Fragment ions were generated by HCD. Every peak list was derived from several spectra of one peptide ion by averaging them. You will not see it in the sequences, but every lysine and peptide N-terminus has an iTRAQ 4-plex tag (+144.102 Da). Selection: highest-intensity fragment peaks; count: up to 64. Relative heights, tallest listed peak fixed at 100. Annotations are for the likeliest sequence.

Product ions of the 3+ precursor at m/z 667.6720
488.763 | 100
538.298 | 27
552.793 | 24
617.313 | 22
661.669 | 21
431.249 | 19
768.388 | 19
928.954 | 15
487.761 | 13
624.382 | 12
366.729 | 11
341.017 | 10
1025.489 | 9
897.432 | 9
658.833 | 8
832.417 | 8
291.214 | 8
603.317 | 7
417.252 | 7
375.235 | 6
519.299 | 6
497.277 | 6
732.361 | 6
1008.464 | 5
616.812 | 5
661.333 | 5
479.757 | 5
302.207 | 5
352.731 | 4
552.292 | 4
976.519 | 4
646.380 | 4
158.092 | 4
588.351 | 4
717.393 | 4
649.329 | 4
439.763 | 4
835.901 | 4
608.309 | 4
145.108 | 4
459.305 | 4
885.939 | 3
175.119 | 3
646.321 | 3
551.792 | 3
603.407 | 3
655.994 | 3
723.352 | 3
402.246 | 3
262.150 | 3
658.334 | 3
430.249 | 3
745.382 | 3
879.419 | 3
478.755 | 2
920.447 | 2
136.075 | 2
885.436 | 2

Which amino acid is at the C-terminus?
R = arginine.

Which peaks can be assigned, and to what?
175.119 (y1 +R), 262.150 (y2 +S), 375.235 (y3 +I), 538.298 (y4 +Y), 768.388 (y6 +TE), 897.432 (y7 +E), 1025.489 (y8 +Q), 835.901 (y12(2+)), 885.436 (y13(2+) +V), 603.407 (b3 +SVK), 302.207 (b3(2+)), 366.729 (b4(2+) +E), 431.249 (b5(2+) +E), 976.519 (b6 +D), 488.763 (b6(2+)), 552.793 (b7(2+) +Q), 617.313 (b8(2+) +E), 732.361 (b10(2+) +TE), 158.092 (y1-NH3), 649.329 (y5-H2O), 879.419 (y7-H2O), 1008.464 (y8-NH3), 479.757 (b6-H2O(2+)), 608.309 (b8-H2O(2+)), 658.833 (b9-H2O(2+)), 723.352 (b10-H2O(2+)), 661.669 (precursor-H2O(3+)), 402.246 (int KE), 646.321 (int KEED), 136.075 (imm(Y)), 145.108 (tag ion), 885.939 (y13(2+) M+1)

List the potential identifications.
SVKEEDQETEYISR
How sure: 99%

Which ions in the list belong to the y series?
y1, y2, y3, y4, y6, y7, y8, y12 and y13.

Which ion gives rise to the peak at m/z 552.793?
The annotation at m/z 552.793 is b7(2+), which stands for the first 7 residues (SVKEEDQ), charge 2+.